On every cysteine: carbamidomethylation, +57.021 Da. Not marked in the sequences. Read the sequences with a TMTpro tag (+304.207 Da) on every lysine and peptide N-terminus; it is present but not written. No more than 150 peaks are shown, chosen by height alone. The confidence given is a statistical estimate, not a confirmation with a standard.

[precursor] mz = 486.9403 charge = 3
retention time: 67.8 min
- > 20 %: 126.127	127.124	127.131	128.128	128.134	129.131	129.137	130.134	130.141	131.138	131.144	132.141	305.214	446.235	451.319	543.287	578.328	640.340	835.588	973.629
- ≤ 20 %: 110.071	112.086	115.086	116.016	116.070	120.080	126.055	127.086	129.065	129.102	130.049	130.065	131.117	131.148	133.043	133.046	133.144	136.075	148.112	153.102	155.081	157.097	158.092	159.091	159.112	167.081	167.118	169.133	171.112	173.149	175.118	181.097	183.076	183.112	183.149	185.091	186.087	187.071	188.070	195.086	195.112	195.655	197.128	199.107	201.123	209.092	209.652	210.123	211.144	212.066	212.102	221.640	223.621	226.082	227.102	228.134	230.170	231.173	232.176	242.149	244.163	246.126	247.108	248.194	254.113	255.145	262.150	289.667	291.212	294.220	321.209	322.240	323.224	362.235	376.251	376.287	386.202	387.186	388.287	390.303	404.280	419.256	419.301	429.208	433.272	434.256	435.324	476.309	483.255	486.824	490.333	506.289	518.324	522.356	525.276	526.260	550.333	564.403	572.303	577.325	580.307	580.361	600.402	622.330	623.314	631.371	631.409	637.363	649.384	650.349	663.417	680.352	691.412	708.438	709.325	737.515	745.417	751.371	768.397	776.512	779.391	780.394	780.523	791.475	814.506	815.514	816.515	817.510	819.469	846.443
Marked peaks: 175.118 y1 +R, 262.150 y2 +S, 446.235 y4 +PS, 223.621 y4(2+), 543.287 y5 +P, 640.340 y6 +P, 768.397 y7 +Q, 578.328 b2 +IC, 691.412 b3 +L, 819.469 b4 +Q, 158.092 y1-NH3, 429.208 y4-NH3, 525.276 y5-H2O, 526.260 y5-NH3, 622.330 y6-H2O, 623.314 y6-NH3, 751.371 y7-NH3, 390.303 a1, 550.333 a2, 663.417 a3, 791.475 a4, 157.097 PS-CO internal, 167.081 PS-H2O internal, 167.118 PP-CO internal, 185.091 PS internal, 195.112 PP internal, 242.149 LQ internal, 112.086 immonium R-NH3, 133.043 immonium C(cam), 305.214 whole tag, 126.127 reporter ion, 127.124 reporter ion, 127.131 reporter ion, 128.128 reporter ion, 128.134 reporter ion, 129.131 reporter ion, 129.137 reporter ion, 130.134 reporter ion, 130.141 reporter ion, 131.138 reporter ion, 131.144 reporter ion, 131.148 reporter ion, 132.141 reporter ion, 133.144 reporter ion
Interpretation: ICLQPPPSSR (prob. 99%)
Modified residues: only the fixed ones
Chemical formula: C57[13C]7H108N16[15N]2O18S
Theoretical neutral mass: 1457.7985 Da
Mass error: +0.4 ppm
Share of listed intensity explained: 60%
Bonds covered: 7 of 9
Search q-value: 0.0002
Neutral mass: 1457.799 Da
Residues whose order the peaks leave open: I1-C2, P7-S8

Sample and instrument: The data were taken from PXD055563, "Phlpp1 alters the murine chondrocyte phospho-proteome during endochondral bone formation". organism=Mus musculus. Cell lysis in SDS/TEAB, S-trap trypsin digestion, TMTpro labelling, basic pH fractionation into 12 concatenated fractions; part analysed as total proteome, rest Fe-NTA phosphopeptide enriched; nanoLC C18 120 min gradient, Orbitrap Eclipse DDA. Experimental condition: material: chondrocytes; extract: total protein (unenriched); fraction: 11. Cleaved with trypsin.